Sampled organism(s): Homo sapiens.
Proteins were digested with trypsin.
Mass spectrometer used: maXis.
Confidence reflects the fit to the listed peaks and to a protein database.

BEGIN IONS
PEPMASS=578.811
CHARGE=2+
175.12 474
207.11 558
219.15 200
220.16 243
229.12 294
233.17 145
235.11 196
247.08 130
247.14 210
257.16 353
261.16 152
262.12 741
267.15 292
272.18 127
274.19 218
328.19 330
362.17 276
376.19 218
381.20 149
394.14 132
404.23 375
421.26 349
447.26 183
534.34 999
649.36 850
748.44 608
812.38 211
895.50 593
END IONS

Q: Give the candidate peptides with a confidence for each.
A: GGFFVDLFVR (confidence 0.99)

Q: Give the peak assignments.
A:
175.12 → y1
274.19 → y2
421.26 → y3
534.34 → y4
649.36 → y5
748.44 → y6
895.50 → y7
262.12 → b3
257.16 → y2-NH3
404.23 → y3-NH3
219.15 → FV-CO internal
229.12 → DL internal
247.14 → FV internal
328.19 → VDL internal
362.17 → FVD internal
376.19 → DLF internal

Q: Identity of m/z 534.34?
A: Peak at m/z 534.34, assigned y4: the last 4 residues (LFVR), charge 1+.

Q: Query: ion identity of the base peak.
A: The ion y4 gives the peak at m/z 534.34; it corresponds to the last 4 residues (LFVR), charge 1+.

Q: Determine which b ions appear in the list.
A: b3.